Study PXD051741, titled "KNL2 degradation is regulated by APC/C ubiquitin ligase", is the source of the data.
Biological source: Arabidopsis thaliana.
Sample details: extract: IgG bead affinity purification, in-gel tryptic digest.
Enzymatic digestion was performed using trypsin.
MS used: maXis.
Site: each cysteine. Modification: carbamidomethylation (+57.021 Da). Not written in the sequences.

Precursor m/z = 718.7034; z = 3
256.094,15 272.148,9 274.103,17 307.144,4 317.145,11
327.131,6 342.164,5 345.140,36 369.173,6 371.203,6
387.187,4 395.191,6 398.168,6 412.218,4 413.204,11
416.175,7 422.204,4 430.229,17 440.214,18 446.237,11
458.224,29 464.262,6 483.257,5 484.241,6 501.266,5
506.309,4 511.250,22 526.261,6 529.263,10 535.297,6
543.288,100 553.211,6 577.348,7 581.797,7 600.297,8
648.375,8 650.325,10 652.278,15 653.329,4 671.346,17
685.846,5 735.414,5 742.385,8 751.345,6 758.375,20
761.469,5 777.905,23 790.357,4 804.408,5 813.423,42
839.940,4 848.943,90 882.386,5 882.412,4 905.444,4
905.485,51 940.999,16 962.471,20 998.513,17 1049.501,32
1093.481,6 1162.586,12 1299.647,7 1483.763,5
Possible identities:
- GTDALAAALAHLSGFSQPPSSR (confidence 99%)
Theoretical neutral mass: 2153.0865 Da
Precursor error: +0.9 ppm
Matched intensity: 79%
Bond coverage: 16 of 21
Assignments:
256.094,15(b3-H2O) 272.148,9(y5 2+) 274.103,17(b3) 307.144,4(?) 317.145,11(a4)
327.131,6(b4-H2O) 342.164,5(?) 345.140,36(b4) 369.173,6(?) 371.203,6(?)
387.187,4(?) 395.191,6(?) 398.168,6(?) 412.218,4(?) 413.204,11(?)
416.175,7(?) 422.204,4(?) 430.229,17(a5) 440.214,18(b5-H2O) 446.237,11(y4)
458.224,29(b5) 464.262,6(?) 483.257,5(?) 484.241,6(?) 501.266,5(a6)
506.309,4(?) 511.250,22(b6-H2O) 526.261,6(y5-NH3) 529.263,10(b6) 535.297,6(?)
543.288,100(y5) 553.211,6(?) 577.348,7(?) 581.797,7(y11 2+) 600.297,8(b7)
648.375,8(?) 650.325,10(y12 2+) 652.278,15(?) 653.329,4(b8-H2O) 671.346,17(?)
685.846,5(y13 2+) 735.414,5(?) 742.385,8(b16 2+) 751.345,6(?) 758.375,20(y7)
761.469,5(?) 777.905,23(y15 2+) 790.357,4(?) 804.408,5(?) 813.423,42(y16 2+)
839.940,4(y17-H2O 2+) 848.943,90(y17 2+) 882.386,5(?) 882.412,4(?) 905.444,4(y8)
905.485,51(y18 2+) 940.999,16(y19 2+) 962.471,20(y9) 998.513,17(y20 2+) 1049.501,32(y10)
1093.481,6(?) 1162.586,12(y11) 1299.647,7(y12) 1483.763,5(b16)